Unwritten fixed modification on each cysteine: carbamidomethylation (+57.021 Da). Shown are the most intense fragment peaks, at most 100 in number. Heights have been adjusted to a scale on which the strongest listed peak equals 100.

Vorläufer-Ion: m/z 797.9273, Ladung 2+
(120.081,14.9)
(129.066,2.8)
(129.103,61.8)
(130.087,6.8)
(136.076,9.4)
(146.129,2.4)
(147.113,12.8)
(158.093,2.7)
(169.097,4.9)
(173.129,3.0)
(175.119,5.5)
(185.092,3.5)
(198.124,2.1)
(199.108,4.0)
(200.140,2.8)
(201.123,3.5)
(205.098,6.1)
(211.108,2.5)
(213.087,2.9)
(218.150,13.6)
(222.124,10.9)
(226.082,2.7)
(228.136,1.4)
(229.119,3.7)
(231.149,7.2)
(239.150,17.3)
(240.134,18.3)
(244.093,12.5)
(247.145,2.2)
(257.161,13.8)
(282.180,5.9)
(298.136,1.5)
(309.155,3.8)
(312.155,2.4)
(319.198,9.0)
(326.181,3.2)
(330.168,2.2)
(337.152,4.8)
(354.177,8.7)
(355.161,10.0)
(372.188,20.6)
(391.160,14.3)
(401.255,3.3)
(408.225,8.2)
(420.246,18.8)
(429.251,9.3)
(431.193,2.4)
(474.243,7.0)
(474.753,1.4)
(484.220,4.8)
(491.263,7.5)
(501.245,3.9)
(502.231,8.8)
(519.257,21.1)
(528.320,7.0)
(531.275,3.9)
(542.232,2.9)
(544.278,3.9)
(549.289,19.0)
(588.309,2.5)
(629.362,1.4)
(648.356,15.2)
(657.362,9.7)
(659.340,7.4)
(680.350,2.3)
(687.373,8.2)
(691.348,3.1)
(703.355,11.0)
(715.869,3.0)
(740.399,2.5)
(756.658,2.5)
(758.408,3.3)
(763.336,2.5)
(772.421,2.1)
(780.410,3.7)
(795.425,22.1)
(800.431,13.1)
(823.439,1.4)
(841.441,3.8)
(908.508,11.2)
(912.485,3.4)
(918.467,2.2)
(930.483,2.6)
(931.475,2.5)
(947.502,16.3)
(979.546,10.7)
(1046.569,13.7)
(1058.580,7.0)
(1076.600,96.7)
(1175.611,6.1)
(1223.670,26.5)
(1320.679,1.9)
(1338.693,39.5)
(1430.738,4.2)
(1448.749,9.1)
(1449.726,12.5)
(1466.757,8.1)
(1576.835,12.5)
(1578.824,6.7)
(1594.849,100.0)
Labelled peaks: 120.081: F immonium; 129.103: y1-H2O; 130.087: y1-NH3; 147.113: y1; 169.097: int PA; 200.140: y2-H2O; 201.123: y2-NH3; 211.108: int VE-H2O; 218.150: y2; 229.119: int VE; 239.150: b2-H2O; 240.134: b2-NH3; 244.093: int QD; 247.145: int FV; 257.161: b2; 282.180: int PAL; 312.155: int VET-H2O; 319.198: y3; 330.168: int VET; 354.177: b3-H2O; 355.161: b3-NH3; 372.188: b3; 391.160: int QDF; 420.246: y4; 429.251: int FPAL; 431.193: int DFPA; 491.263: a4; 501.245: b4-H2O; 502.231: b4-NH3; 519.257: b4; 528.320: int PALFV; 531.275: y5-H2O; 549.289: y5; 588.309: b10²⁺; 648.356: y6; 657.362: int PALFVE; 680.350: b12-H2O²⁺; 715.869: b13-H2O²⁺; 795.425: y7; 800.431: b7; 908.508: y8; 947.502: b8; 979.546: y9; 1046.569: b9; 1058.580: y10-H2O; 1076.600: y10; 1175.611: b10; 1223.670: y11; 1320.679: y12-H2O; 1338.693: y12; 1430.738: b13-H2O; 1448.749: b13; 1449.726: y13-NH3; 1466.757: y13; 1594.849: prec
Interpretation: KQDFPALFVETTAK - 99%
Mods: none | Calculated mass: 1593.8403 Da | Precursor mass error: -0.1 ppm | Explained intensity: 80% | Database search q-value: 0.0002 | Observed mass: 1593.840 Da

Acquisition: Material from Verticillium dahliae JR2 was analysed. Digestion of the proteins employed trypsin. Instrument for these spectra: Q Exactive HF. Fragment peaks have been charge-reduced to 1+ wherever their charge could be determined.